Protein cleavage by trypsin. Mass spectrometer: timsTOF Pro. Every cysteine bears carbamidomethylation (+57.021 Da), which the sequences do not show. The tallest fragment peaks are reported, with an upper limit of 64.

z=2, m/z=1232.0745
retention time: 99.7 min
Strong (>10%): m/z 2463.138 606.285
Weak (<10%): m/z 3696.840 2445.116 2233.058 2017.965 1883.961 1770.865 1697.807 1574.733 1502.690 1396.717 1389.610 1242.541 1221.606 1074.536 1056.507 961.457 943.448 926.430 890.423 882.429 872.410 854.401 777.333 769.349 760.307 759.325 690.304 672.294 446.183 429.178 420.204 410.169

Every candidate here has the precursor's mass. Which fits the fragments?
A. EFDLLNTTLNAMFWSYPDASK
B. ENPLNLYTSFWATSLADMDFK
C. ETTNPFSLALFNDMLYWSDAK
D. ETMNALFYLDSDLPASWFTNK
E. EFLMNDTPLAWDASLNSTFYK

C (ETTNPFSLALFNDMLYWSDAK).

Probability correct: 0.99
Ions assigned: 420.204: y4 | 446.183: b4 | 606.285: y5 | 672.294: b6-H2O | 690.304: b6 | 759.325: b7-H2O | 760.307: b7-NH3 | 769.349: y6 | 777.333: b7 | 872.410: b8-H2O | 882.429: y7 | 890.423: b8 | 943.448: b9-H2O | 961.457: b9 | 1074.536: b10 | 1221.606: b11 | 1242.541: y10 | 1389.610: y11 | 1502.690: y12 | 2017.965: y17 | 2233.058: y19 | 2463.138: parent